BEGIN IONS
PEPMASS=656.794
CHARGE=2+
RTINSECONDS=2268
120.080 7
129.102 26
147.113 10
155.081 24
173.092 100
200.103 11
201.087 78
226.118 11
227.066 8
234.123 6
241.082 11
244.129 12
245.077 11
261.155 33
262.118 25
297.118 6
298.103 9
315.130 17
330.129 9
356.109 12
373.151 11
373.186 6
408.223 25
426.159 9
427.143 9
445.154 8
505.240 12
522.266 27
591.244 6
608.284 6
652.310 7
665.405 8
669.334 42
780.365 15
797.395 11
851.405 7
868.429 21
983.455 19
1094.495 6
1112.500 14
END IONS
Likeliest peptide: AEEDAQFNFNK - 0.99
Calculated mass: 1311.5731 Da; Share of listed intensity explained: 83%; Order taken from the database: A1-E2
Peak identities: 173.092 (a2), 201.087 (b2), 669.334 (y5), 261.155 (y2), 522.266 (y4), 129.102 (y1-H2O), 408.223 (y3), 262.118 (internal FN), 868.429 (y7), 983.455 (y8), 315.130 (internal DAQ), 780.365 (y6-NH3), 1112.500 (y9), 244.129 (y2-NH3), 505.240 (y4-NH3), 797.395 (y6), 200.103 (internal AQ), 245.077 (internal ED), 147.113 (y1), 330.129 (b3), 427.143 (b4-H2O), 227.066 (internal ED-H2O), 445.154 (b4), 120.080 (imm(F)), 652.310 (y5-NH3), 851.405 (y7-NH3), 234.123 (internal FN-CO), 1094.495 (y9-H2O)

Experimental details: Source species: Homo sapiens. Recorded for this sample: clinical group: histologically normal; time: fetal; material: ovary; extract: basic reversed-phase peptide fractionation; method: basic reversed-phase fractionation, LTQ Orbitrap Elite; fraction: 19. Digestion protease: trypsin. Method used for fragmentation: HCD.